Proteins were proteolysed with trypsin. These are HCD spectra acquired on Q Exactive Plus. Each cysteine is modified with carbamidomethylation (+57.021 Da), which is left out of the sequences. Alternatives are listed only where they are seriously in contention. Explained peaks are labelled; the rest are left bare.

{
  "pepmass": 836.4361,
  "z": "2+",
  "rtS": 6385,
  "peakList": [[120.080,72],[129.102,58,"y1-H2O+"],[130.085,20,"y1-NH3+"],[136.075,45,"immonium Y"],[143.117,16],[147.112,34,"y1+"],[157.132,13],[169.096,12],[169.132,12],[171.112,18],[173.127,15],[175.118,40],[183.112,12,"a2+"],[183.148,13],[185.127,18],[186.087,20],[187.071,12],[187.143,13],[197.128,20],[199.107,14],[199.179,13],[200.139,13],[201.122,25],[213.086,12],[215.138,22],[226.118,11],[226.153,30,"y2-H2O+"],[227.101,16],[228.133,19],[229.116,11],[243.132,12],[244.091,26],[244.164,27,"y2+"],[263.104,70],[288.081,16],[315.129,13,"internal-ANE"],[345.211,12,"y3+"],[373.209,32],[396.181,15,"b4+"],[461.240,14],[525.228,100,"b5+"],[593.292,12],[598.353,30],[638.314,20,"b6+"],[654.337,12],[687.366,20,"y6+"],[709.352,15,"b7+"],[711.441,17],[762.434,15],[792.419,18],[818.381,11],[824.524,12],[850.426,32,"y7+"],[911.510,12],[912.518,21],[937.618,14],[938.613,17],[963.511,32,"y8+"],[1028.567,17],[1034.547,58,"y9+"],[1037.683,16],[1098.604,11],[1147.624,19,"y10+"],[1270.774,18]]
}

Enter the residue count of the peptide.
The peptide is 15 residues long.

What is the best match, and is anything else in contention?
#1 [Gln->pyro-Glu]-QVANEIALYDINTPK (high)
Probably mixed in: GDDITMVLILPKPEK (2+, m/z 834.96): b3+ 288.081, y3+ 373.209, y5+ 598.353, y6+ 711.441, y7+ 824.524